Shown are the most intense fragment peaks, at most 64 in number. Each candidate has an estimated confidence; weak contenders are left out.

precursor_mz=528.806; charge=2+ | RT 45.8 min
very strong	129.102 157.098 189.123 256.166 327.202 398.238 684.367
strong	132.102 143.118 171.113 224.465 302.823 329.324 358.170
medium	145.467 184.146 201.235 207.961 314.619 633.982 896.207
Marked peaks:
  132.10 y_1
  189.12 y_2
  157.10 b_1
  256.17 b_2
  327.20 b_3
  398.24 b_4
  684.37 b_7
  171.11 y_2-H2O
  129.10 a_1
  358.17 internal-AASQ
Candidates, best first:
#1 [+43.0058]-LVAASQAALGL	90%
Calculated monoisotopic mass: 1055.5975 Da; Share of listed intensity explained: 71%; Protein: Albumin (ALB, P02768); Neutral mass: 1055.597 Da; Residues the ladder does not order: S5-A7, A8-L9

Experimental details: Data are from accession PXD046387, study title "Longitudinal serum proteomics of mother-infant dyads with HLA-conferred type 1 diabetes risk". The sample under study is from Homo sapiens. Sample details: material: serum; clinical group: HLA-conferred type 1 diabetes risk; time: time of delivery. Digestion enzyme: trypsin. The measurements used Q Exactive HF as the mass spectrometer and HCD for fragmentation.